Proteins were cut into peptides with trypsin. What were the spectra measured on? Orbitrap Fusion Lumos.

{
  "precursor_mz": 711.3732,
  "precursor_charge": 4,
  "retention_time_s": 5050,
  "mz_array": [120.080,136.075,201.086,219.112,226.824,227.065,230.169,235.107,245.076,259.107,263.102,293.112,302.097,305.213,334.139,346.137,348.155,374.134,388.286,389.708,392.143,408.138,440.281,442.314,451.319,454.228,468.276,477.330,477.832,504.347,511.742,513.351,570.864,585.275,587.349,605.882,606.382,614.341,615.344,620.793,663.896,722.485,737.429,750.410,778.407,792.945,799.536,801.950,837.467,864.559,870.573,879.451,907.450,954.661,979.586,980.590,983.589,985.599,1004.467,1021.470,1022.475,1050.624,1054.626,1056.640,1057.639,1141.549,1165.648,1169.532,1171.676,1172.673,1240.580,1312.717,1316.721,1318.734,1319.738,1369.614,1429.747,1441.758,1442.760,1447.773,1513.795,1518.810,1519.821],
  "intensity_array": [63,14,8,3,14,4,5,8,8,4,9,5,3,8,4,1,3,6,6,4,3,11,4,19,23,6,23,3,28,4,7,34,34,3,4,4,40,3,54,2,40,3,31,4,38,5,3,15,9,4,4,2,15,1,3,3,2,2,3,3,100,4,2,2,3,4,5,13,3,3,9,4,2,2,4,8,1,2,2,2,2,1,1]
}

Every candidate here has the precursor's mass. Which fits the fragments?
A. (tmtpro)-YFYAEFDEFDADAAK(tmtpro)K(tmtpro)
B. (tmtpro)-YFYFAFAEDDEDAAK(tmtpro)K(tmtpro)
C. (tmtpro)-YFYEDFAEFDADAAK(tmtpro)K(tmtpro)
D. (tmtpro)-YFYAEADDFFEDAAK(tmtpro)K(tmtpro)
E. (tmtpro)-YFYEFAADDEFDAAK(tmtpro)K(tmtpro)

Candidate C: (tmtpro)-YFYEDFAEFDADAAK(tmtpro)K(tmtpro).

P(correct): 99%
Ions assigned:
120.080 immonium F
136.075 immonium Y
201.086 AE internal
219.112 FA internal
227.065 ED-18 internal
235.107 DF-28 internal
245.076 ED internal
263.102 DF internal
293.112 YE internal
302.097 DAD internal
305.213 intact tag
334.139 DFA internal
348.155 FAE internal
374.134 EDF-18 internal
392.143 EDF internal
408.138 YED internal
440.281 a1
442.314 y2^2
451.319 y1
468.276 b1
477.832 y3^2
504.347 AK(tmtpro) internal
513.351 y4^2
570.864 y5^2
587.349 a2
606.382 y6^2
615.344 b2
663.896 y7^2
737.429 y8^2
750.410 a3
778.407 b3
792.945 y9-18^2
801.950 y9^2
837.467 y10^2
879.451 a4
907.450 b4
954.661 y3
1004.467 b5-18
1022.475 b5
1240.580 b7
1369.614 b8